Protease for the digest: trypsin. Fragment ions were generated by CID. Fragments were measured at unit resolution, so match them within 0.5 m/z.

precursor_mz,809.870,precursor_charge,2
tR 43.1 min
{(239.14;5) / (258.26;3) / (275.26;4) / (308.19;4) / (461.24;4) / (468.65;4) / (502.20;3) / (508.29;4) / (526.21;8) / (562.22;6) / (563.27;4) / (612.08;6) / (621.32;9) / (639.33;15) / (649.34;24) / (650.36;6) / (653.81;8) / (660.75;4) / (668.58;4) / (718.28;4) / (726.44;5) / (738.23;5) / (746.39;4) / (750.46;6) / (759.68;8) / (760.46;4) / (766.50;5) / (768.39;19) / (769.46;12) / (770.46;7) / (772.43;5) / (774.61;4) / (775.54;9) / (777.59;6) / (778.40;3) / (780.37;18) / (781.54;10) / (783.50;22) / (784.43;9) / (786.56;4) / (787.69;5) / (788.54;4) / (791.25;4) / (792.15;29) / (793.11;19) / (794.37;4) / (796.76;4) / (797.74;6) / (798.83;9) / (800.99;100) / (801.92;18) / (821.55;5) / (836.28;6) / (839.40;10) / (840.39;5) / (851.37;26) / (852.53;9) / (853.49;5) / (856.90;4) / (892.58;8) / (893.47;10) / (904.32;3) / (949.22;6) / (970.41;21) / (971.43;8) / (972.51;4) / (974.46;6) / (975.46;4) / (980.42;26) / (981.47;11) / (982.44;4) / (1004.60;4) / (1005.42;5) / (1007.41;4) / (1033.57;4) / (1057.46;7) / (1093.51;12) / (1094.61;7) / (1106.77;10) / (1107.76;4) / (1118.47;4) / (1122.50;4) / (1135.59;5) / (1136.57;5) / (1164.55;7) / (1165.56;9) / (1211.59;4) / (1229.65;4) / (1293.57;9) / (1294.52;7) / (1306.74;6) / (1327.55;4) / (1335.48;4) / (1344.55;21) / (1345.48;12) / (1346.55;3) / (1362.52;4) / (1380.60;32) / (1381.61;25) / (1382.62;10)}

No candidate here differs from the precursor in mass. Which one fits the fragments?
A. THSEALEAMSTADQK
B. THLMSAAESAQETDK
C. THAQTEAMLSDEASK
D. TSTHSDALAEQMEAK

A (THSEALEAMSTADQK). b and y ions matched: 21 for A, 5 for B, 4 for C and 1 for D.

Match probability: 99%
Peaks accounted for: [(275.26, "y2 +QK"), (461.24, "y4 +AD"), (562.22, "y5 +T"), (649.34, "y6 +S"), (780.37, "y7 +M"), (851.37, "y8 +A"), (980.42, "y9 +E"), (1093.51, "y10 +L"), (1164.55, "y11 +A"), (1293.57, "y12 +E"), (1380.60, "y13 +S"), (759.68, "y14++ +H"), (239.14, "b2 +TH"), (526.21, "b5 +SEA"), (639.33, "b6 +L"), (768.39, "b7 +E"), (839.40, "b8 +A"), (970.41, "b9 +M"), (1057.46, "b10 +S"), (1229.65, "b12 +TA"), (1344.55, "b13 +D"), (1362.52, "y13-H2O"), (308.19, "b3-H2O"), (508.29, "b5-H2O"), (621.32, "b6-H2O"), (1211.59, "b12-H2O"), (800.99, "prec-H2O++"), (650.36, "y6 isotope"), (769.46, "b7 isotope"), (781.54, "y7 isotope"), (840.39, "b8 isotope"), (852.53, "y8 isotope"), (971.43, "b9 isotope"), (981.47, "y9 isotope"), (1094.61, "y10 isotope"), (1294.52, "y12 isotope"), (1345.48, "b13 isotope"), (1381.61, "y13 isotope")]